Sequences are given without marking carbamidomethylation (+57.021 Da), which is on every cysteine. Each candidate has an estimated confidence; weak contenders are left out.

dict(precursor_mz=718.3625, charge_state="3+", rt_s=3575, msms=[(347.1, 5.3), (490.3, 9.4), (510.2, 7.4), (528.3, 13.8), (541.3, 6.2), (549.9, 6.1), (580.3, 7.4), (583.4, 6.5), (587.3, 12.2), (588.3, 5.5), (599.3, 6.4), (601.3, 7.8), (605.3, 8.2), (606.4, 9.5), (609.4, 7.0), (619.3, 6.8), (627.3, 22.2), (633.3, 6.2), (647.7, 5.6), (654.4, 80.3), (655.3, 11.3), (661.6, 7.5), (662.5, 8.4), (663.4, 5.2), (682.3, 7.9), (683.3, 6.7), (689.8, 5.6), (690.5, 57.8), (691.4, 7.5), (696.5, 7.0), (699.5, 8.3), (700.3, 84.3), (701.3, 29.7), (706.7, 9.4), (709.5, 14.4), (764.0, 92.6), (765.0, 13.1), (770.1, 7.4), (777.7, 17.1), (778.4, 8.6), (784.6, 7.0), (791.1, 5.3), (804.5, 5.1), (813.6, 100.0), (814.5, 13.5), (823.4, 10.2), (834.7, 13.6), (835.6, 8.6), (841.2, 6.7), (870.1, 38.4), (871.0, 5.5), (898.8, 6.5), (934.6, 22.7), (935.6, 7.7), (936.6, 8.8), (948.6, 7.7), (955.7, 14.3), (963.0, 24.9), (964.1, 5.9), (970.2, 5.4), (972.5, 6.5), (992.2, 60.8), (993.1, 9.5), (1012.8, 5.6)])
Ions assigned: {"633.3": "y5+", "549.9": "y9++", "606.4": "y10++ +L", "764.0": "y13++ +SDL", "813.6": "y14++ +V", "870.1": "y15++ +L", "934.6": "y16++ +E", "992.2": "y17++ +D", "699.5": "y18+++ +L", "627.3": "b6+", "823.4": "y7-H2O+", "510.2": "b5-H2O+", "609.4": "b6-H2O+", "528.3": "b5+ or b10++"}
Possible peptides:
1. GLDELVSDLLQEAHTDLER	0.99
Calculated mass: 2152.0648 Da | Precursor error: +0.4 ppm | Cleavages seen: 9 of 18 | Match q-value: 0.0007 | Specificity: one end was not made by the enzyme | Residues the ladder does not order: S7-L9, Q11-H14, T15-R19

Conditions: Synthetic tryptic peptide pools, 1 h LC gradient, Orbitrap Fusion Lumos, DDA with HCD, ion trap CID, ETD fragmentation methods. Experimental condition: run type: standard; material: synthetic tryptic peptide pool. The method of fragmentation was CID. Expect fragment mass errors of up to 0.5 m/z. No biological sample was used; the peptides were synthesised.